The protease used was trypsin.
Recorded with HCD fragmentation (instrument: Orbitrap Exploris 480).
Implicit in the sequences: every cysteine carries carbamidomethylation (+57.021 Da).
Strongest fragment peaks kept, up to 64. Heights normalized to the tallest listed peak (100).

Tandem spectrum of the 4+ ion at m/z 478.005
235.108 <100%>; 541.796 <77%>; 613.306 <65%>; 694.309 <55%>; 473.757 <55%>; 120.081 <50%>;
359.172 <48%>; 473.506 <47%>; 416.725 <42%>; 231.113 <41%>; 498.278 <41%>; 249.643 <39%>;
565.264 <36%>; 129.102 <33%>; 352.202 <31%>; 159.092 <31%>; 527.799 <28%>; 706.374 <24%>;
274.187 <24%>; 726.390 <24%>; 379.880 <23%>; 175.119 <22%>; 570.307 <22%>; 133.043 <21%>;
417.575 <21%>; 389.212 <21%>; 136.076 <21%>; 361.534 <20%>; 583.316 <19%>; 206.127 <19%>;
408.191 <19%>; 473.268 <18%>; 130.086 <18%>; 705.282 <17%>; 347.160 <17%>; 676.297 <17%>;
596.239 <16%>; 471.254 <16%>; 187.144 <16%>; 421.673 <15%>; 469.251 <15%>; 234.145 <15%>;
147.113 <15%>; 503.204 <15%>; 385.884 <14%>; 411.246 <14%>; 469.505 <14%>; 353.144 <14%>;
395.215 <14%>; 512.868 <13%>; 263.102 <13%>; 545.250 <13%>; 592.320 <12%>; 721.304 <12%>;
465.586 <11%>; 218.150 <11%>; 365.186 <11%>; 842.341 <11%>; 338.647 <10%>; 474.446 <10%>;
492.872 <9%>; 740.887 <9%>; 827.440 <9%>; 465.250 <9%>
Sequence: YRQLRDLHTLDSHVR - 90%
Chemical formula: C82H133N29O24 | Intensity explained: 40% | Bond coverage: 9 of 14 | Measured neutral mass: 1907.991 Da
Fragment matches:
136.076 → imm Y
175.119 → y1+
206.127 → y3++
249.643 → y4++
274.187 → y2+
361.534 → b8+++
395.215 → b9+++
411.246 → y3+
416.725 → b6++
471.254 → b11+++
473.268 → b7++
473.506 → p-H2O++++
473.757 → p-NH3++++
498.278 → y4+
541.796 → b8++
583.316 → b9-H2O++
592.320 → b9++
613.306 → y5+
706.374 → b11++
726.390 → y6+
740.887 → b12-H2O++
827.440 → y7+